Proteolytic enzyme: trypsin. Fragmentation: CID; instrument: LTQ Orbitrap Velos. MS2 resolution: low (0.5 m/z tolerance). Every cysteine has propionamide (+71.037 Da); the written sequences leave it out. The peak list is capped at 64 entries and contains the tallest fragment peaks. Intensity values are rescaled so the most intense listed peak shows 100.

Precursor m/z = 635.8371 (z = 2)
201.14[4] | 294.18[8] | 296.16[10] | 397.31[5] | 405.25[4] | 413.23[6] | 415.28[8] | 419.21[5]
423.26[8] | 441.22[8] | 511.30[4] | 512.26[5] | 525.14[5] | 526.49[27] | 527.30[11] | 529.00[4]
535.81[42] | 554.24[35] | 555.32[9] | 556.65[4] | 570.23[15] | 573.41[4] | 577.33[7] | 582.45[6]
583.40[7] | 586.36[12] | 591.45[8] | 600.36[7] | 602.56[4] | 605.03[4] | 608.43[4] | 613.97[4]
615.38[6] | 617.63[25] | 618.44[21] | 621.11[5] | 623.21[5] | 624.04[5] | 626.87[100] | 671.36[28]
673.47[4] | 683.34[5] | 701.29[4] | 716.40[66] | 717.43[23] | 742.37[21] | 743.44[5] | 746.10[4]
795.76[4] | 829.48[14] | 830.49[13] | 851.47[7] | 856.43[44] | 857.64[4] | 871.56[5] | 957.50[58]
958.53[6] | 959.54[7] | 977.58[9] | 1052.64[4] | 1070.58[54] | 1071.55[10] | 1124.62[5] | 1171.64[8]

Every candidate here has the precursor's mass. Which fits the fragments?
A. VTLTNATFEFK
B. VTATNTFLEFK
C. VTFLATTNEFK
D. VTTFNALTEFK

Chosen: A (VTLTNATFEFK). Matched b and y ions: 18 for A, 10 for B, 10 for C and 9 for D.

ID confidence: 99%
Peak labels: 201.14 = b2, 294.18 = y2, 296.16 = b3-H2O, 397.31 = b4-H2O, 405.25 = y3-H2O, 415.28 = b4, 423.26 = y3, 511.30 = b5-H2O, 512.26 = b5-NH3, 535.81 = y9²⁺, 570.23 = y4, 582.45 = b6-H2O, 583.40 = b6-NH3, 586.36 = y10²⁺, 600.36 = b6, 626.87 = p-H2O²⁺, 671.36 = y5, 673.47 = a7, 683.34 = b7-H2O, 701.29 = b7, 742.37 = y6, 743.44 = y6 isotope, 856.43 = y7, 957.50 = y8, 958.53 = y8 isotope, 959.54 = b9-H2O, 977.58 = b9, 1052.64 = y9-H2O, 1070.58 = y9, 1071.55 = y9 isotope, 1124.62 = b10, 1171.64 = y10